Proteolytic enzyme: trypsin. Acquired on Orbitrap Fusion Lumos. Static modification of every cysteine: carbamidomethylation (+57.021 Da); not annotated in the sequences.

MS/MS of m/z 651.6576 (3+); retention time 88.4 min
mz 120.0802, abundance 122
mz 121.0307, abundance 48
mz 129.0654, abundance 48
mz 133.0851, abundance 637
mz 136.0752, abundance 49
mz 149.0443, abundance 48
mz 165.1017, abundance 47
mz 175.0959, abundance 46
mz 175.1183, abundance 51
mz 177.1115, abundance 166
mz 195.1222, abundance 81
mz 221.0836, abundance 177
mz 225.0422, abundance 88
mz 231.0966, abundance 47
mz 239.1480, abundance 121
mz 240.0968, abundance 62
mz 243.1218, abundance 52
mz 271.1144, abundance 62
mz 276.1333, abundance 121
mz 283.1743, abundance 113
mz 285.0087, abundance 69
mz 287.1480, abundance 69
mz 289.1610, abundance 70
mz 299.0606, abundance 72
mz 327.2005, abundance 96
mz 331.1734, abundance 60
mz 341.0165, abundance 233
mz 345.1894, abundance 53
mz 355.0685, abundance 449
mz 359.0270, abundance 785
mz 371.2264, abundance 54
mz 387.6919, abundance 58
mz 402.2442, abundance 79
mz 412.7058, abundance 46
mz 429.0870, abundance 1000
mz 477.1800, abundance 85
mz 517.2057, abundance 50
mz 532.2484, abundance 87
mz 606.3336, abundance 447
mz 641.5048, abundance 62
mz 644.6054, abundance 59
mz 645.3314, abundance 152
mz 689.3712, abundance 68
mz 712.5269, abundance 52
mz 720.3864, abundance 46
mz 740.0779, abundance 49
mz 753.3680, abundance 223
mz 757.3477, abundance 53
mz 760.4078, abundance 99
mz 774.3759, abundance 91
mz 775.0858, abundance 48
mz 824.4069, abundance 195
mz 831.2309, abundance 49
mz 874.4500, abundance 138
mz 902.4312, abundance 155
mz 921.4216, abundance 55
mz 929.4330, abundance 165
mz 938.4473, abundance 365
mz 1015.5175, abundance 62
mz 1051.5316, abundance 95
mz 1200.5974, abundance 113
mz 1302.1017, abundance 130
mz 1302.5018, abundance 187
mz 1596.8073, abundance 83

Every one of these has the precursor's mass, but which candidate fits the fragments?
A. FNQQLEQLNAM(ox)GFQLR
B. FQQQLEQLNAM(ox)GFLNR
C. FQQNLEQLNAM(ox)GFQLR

The peptide is FQQQLEQLNAM(ox)GFLNR (B). How many b and y ions match? 1 for A, 16 for B and 2 for C.

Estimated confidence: very high, 99%
Fragment annotation:
| m/z | ion |
|---|---|
| 175.1183 | y1 |
| 289.1610 | y2 |
| 402.2442 | y3 |
| 606.3336 | y5 |
| 753.3680 | y6 |
| 824.4069 | y7 |
| 412.7058 | y7++ |
| 938.4473 | y8 |
| 1051.5316 | y9 |
| 276.1333 | b2 |
| 532.2484 | b4 |
| 645.3314 | b5 |
| 774.3759 | b6 |
| 902.4312 | b7 |
| 1015.5175 | b8 |
| 1200.5974 | b10 |
| 689.3712 | y6-CH4SO |
| 760.4078 | y7-CH4SO |
| 874.4500 | y8-CH4SO |
| 921.4216 | y8-NH3 |
| 757.3477 | b6-NH3 |
| 120.0802 | imm(F) |